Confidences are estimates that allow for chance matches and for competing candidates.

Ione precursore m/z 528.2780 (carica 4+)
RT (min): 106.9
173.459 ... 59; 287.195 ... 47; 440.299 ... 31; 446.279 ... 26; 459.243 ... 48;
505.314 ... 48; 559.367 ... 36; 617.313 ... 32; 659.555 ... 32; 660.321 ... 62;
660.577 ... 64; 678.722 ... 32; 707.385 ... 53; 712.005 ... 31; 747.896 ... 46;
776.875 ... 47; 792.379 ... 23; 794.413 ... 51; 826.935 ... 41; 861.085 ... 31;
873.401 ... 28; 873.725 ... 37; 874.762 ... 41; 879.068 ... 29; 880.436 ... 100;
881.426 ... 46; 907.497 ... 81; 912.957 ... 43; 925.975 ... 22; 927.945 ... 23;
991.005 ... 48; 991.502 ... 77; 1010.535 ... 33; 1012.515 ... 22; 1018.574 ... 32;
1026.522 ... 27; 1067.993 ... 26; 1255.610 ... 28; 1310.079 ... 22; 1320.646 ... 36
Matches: {"LMALLTPLNVNC[Carbamidomethyl]HASDGRK": "90%"}
Modifications: carbamidomethylation on C12
Chemical formula: C89H152N28O27S2
Monoisotopic mass: 2109.0823 Da
Precursor error: +0.3 ppm
Matched intensity: 30%
Bond coverage: 6 of 18
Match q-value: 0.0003
Protein: Poly [ADP-ribose] polymerase tankyrase-1 (Tnks, Q6PFX9)
Organism: Mus musculus
Order not shown by the fragments: L1-L4, T6-H13, A14-S15, D16-G17
Fragment assignments:
287.20,z2+
446.28,c4+
459.24,z4+
559.37,c5+
617.31,z6+
747.90,c13++
776.88,z14++
826.94,c15++
912.96,c17++
991.01,c18++
991.50,c18++ iso1

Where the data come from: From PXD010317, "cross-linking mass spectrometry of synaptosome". The specimen is from Mus musculus. Sample conditions: run type: fraction series; strain: C57BL/6; material: hippocampus; extract: synaptosome fraction; treatment: DSSO cross-linking; fraction: SCX fraction 17. Peptides were produced with trypsin as the protease. Which instrument and fragmentation? LTQ Orbitrap Elite and ETD.